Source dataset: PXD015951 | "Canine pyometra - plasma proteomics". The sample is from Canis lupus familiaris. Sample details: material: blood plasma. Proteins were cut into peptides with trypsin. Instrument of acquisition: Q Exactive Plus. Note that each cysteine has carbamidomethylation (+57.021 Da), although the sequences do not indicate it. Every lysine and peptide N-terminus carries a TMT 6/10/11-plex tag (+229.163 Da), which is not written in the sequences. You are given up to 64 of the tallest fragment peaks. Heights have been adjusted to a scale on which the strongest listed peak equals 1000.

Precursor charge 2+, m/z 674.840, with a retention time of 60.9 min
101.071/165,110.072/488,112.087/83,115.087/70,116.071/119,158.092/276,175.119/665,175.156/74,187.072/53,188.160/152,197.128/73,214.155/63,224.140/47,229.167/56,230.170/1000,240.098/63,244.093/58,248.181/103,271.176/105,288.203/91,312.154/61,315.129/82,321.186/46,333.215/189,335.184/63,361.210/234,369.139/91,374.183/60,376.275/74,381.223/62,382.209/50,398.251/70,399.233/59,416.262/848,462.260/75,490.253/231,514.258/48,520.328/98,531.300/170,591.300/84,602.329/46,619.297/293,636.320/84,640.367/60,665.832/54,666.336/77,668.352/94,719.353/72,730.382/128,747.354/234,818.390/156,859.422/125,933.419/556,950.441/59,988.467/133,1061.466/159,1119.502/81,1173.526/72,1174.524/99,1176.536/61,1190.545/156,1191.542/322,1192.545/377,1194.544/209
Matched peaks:
m/z 101.07: imm(Q)
m/z 112.09: imm(R-17)
m/z 158.09: y1-17
m/z 175.12: y1
m/z 187.07: int. AD
m/z 230.17: cleaved tag
m/z 244.09: int. DQ
m/z 271.18: y2-17
m/z 288.20: y2
m/z 315.13: int. QAD
m/z 333.22: a1
m/z 361.21: b1
m/z 398.25: y3-18
m/z 399.23: y3-17
m/z 416.26: y3
m/z 462.26: a2
m/z 490.25: b2
m/z 514.26: y4-17
m/z 591.30: a3
m/z 602.33: y5
m/z 619.30: b3
m/z 665.83: p-18^2
m/z 666.34: p-18^2 isotope
m/z 730.38: y6
m/z 747.35: b4
m/z 818.39: b5
m/z 859.42: y7
m/z 933.42: b6
m/z 988.47: y8
m/z 1061.47: b7
Possible sequences:
#1 MEEQADQIR | very high, 99%
PTMs: only the fixed ones | Molecular formula: C52[13C]4H94N15[15N]O20S | Theoretical neutral mass: 1347.6656 Da | Intensity explained: 62% | Measured neutral mass: 1347.665 Da